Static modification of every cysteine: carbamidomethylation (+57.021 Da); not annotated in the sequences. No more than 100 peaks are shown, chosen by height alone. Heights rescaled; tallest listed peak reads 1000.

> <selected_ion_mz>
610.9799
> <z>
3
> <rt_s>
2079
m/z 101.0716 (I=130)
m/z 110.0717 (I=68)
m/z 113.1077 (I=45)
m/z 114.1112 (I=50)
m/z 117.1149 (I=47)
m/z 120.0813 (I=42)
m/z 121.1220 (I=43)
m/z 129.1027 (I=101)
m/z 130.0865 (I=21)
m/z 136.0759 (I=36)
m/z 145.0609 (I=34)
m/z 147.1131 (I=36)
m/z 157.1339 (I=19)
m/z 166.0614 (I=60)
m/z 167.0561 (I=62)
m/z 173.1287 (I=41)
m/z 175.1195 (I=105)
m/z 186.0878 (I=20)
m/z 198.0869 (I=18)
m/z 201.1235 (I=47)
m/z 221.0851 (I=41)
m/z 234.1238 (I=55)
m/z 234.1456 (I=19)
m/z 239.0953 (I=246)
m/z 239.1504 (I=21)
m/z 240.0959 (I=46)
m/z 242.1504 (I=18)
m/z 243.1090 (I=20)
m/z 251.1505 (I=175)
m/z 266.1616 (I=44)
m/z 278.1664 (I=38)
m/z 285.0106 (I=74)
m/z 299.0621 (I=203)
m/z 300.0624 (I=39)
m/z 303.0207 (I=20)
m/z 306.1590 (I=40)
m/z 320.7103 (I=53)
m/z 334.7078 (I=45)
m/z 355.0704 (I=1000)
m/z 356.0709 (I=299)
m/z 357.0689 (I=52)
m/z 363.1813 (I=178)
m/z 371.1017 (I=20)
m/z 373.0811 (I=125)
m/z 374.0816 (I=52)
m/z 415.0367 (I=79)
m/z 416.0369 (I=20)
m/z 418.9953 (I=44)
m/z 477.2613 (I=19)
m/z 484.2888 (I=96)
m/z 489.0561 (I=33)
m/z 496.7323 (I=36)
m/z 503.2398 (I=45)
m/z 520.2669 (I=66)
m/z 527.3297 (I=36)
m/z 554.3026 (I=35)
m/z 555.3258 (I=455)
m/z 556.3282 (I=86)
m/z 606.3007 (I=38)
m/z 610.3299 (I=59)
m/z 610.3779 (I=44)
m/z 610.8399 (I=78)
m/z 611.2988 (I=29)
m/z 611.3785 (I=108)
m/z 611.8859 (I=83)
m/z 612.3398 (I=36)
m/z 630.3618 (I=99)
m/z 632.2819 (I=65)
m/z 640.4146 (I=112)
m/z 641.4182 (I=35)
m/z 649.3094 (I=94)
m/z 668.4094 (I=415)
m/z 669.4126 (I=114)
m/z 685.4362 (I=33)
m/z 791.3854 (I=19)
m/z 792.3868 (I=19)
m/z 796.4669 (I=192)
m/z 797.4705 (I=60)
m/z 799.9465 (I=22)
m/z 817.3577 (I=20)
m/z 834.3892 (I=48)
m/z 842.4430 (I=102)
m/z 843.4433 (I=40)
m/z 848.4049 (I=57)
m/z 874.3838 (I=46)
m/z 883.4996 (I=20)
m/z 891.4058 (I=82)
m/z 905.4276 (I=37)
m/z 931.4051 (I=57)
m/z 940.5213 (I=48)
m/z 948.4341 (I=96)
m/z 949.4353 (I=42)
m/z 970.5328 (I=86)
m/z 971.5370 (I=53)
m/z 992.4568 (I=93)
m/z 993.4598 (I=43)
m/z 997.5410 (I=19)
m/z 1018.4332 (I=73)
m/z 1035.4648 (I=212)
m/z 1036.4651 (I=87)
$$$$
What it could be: {"VRVEALQSGGGQER[Deamidated]GMR": 0.99}
Modifications: citrullination on R14
Molecular formula: C73H127N27O26S
Error: +0.7 ppm
Protein match: Cysteine desulfurase (NFS1, Q9Y697)
Residues: 276-292
Neutral mass: 1829.918 Da
Order not shown by the fragments: V1-E4, G11-Q12
Fragment annotation: [(101.0716, "imm(Q)"), (175.1195, "y(1)"), (239.1504, "b(2)-NH3"), (243.1090, "int GGQ"), (278.1664, "b(5)++"), (306.1590, "y(2)"), (334.7078, "b(6)++"), (363.1813, "y(3)"), (484.2888, "b(4)"), (503.2398, "y(4)-NH3"), (520.2669, "y(4)"), (527.3297, "a(5)"), (555.3258, "b(5)"), (556.3282, "b(5) 13C"), (632.2819, "y(5)-NH3"), (640.4146, "a(6)"), (641.4182, "a(6) 13C"), (649.3094, "y(5)"), (668.4094, "b(6)"), (669.4126, "b(6) 13C"), (796.4669, "b(7)"), (797.4705, "b(7) 13C"), (817.3577, "y(7)-NH3"), (834.3892, "y(7)"), (874.3838, "y(8)-NH3"), (883.4996, "b(8)"), (891.4058, "y(8)"), (931.4051, "y(9)-NH3"), (940.5213, "b(9)"), (948.4341, "y(9)"), (949.4353, "y(9) 13C"), (997.5410, "b(10)"), (1018.4332, "y(10)-NH3"), (1035.4648, "y(10)"), (1036.4651, "y(10) 13C")]

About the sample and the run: Species: Homo sapiens. Experimental condition: material: kidney tissue; method: LC-MS/MS, Q Exactive HF. Digested with trypsin. Fragmentation was carried out by HCD.